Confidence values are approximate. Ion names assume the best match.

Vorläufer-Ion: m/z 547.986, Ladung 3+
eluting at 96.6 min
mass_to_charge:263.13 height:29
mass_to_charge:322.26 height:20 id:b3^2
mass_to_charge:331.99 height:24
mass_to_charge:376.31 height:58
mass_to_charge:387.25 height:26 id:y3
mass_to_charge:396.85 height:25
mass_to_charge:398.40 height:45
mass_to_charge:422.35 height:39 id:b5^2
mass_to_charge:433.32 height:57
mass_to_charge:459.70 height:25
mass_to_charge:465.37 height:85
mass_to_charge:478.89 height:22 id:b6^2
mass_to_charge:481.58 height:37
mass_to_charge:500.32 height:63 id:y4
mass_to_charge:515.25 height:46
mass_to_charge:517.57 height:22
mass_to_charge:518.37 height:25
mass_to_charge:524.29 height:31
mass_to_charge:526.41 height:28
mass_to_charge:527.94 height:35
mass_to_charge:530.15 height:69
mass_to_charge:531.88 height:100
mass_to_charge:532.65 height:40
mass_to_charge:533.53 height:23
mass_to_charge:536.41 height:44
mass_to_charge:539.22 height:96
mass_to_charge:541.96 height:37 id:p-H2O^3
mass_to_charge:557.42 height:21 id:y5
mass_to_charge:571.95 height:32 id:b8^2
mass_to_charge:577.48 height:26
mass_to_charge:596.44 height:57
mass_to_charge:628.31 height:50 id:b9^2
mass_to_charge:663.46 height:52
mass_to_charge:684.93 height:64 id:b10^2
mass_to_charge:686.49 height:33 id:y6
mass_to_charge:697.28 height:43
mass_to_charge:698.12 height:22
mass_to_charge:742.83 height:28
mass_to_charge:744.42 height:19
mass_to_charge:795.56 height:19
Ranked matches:
1) [+229.1629]-RQEAELEGLLVR 95%
Elemental formula: C68[13C]4H125N20[15N]O22; Monoisotopic mass: 1640.9413 Da; Matched intensity: 25%; Bonds covered: 7 of 11; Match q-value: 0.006; Protein match: Coiled-coil domain-containing protein 88B (CCDC88B, A6NC98); Organism: Homo sapiens; Measured neutral mass: 1640.936 Da

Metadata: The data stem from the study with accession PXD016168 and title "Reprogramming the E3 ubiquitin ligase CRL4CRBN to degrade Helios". The sample under study is from Homo sapiens. Sample conditions: run type: fraction series; strain: Jurkat; material: cells; health: T-cell acute lymphoblastic leukemia cell line; time: 4 hours; tmt channels: vehicle (DMSO) x3, ALV1 1 µM, ALV2 1 µM; fraction: 21. The protein sample was treated with trypsin for digestion. The peptide ions were fragmented by CID; the mass spectrometer was Orbitrap Fusion Lumos. Fragment tolerance: 0.5 m/z.